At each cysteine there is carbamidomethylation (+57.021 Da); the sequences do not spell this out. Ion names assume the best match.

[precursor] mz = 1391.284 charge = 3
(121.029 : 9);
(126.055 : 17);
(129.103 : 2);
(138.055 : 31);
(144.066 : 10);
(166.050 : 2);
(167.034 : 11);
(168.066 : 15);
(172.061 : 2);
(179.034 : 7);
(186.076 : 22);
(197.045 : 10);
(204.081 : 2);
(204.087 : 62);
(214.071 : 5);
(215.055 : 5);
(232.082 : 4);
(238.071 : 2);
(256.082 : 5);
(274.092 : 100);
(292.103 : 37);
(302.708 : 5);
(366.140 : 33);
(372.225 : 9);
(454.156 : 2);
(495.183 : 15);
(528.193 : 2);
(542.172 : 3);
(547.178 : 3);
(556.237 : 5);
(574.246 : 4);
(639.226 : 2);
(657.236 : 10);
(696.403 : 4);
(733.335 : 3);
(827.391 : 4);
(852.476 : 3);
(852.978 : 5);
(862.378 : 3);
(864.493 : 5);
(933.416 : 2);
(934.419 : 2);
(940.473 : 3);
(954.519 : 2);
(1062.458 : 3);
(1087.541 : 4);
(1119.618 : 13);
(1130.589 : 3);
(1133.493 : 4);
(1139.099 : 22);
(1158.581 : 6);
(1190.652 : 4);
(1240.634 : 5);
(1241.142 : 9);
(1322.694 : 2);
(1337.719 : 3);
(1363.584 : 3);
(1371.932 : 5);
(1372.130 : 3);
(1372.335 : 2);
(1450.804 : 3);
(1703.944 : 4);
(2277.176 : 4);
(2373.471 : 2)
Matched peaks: none
Candidate: unidentified

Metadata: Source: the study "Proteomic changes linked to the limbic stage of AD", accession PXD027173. Organism of origin: Homo sapiens. Sample details: material: brain tissue, hippocampal formation; clinical group: Alzheimer's disease (Braak stage III-IV); extract: Fe(III)-IMAC phosphopeptide enrichment. Proteins were subjected to digestion with trypsin. Spectra were recorded on Q Exactive HF using HCD fragmentation.